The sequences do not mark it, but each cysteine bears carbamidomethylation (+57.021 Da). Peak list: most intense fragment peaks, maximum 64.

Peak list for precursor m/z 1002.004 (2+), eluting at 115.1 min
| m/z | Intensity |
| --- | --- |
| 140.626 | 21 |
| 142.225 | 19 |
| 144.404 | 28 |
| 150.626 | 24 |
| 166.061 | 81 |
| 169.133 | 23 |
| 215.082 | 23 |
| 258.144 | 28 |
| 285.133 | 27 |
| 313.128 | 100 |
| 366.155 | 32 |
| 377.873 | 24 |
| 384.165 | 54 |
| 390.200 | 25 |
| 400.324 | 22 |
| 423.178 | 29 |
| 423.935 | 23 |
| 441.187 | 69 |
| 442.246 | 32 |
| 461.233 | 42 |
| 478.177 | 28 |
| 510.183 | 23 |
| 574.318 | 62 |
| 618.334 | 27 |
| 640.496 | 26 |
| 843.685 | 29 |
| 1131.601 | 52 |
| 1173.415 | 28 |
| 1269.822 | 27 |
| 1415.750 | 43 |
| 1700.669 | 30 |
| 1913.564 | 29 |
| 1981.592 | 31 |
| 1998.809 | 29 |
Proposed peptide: (+27.99)-HFAGFGNISTNAAIIANEK - 90%
Mods: formylation on the N-terminus | Monoisotopic mass: 2001.9908 Da | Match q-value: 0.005 | Source protein: Ba1 globin, like (HBE1, A0A671UR14) | Residues: 66-84 | Precursor neutral mass: 2001.993 Da
Identified fragments: b2 at 313.13, b1 at 166.06, b4 at 441.19, y5 at 574.32, b3 at 384.17, y11 at 1131.60, y14 at 1415.75, y4 at 461.23, b3-H2O at 366.16, b4-H2O at 423.18, y2-H2O at 258.14, a2 at 285.13, y3 at 390.20

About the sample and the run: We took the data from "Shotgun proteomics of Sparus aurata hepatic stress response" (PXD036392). The sample is from Sparus aurata. Cleavage enzyme: trypsin. The instrument was Q Exactive.